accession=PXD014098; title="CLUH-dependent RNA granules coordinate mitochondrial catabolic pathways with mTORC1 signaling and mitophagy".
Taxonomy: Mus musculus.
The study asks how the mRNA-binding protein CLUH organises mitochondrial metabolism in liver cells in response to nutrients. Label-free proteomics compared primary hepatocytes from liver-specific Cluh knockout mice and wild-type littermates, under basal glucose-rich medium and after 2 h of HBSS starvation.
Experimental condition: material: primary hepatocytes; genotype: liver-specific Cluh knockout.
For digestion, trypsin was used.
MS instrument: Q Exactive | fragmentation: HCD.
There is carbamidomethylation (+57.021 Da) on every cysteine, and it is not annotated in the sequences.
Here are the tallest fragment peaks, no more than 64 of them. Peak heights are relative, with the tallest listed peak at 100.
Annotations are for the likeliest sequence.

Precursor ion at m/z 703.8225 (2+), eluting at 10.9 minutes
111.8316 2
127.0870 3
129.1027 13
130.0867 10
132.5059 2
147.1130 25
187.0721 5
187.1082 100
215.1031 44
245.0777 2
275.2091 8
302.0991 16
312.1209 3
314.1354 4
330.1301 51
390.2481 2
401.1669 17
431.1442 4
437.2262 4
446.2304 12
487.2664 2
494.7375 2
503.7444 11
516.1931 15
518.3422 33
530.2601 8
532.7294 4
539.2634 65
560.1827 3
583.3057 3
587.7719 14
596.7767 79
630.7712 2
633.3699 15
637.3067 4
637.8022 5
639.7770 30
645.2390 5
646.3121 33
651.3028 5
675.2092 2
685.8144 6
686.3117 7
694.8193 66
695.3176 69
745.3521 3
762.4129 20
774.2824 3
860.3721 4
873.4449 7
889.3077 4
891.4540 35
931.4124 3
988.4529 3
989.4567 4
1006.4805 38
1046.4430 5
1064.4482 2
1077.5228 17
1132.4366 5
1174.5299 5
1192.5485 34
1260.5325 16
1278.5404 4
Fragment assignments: 147.1130 y1 | 275.2091 y2 | 518.3422 y4 | 633.3699 y5 | 762.4129 y6 | 891.4540 y7 | 446.2304 y7 2+ | 1006.4805 y8 | 503.7444 y8 2+ | 1077.5228 y9 | 539.2634 y9 2+ | 1192.5485 y10 | 596.7767 y10 2+ | 646.3121 y11 2+ | 215.1031 b2 | 330.1301 b3 | 401.1669 b4 | 516.1931 b5 | 645.2390 b6 | 774.2824 b7 | 889.3077 b8 | 1132.4366 b10 | 1260.5325 b11 | 630.7712 b11 2+ | 129.1027 y1-H2O | 130.0867 y1-NH3 | 873.4449 y7-H2O | 437.2262 y7-H2O 2+ | 989.4567 y8-NH3 | 494.7375 y8-H2O 2+ | 530.2601 y9-H2O 2+ | 1174.5299 y10-H2O | 587.7719 y10-H2O 2+ | 637.3067 y11-H2O 2+ | 637.8022 y11-NH3 2+ | 312.1209 b3-H2O | 187.1082 a2 | 694.8193 parent-H2O 2+ | 695.3176 parent-NH3 2+ | 187.0721 internal DA | 245.0777 internal DE | 302.0991 internal DAD | 431.1442 internal DADE | 487.2664 internal DSRK
Sequence: DVDADEEDSRKK (firm)
Modifications: none
Formula: C55H91N17O26
Monoisotopic mass: 1405.6321 Da
Precursor mass error: -1.2 ppm
Explained intensity: 91%
Source protein: Eukaryotic translation initiation factor 2 subunit 2 (Eif2s2, Q99L45)
Position in protein: 53-64
Precursor neutral mass: 1405.630 Da
Stretches of unproven order: S9-R10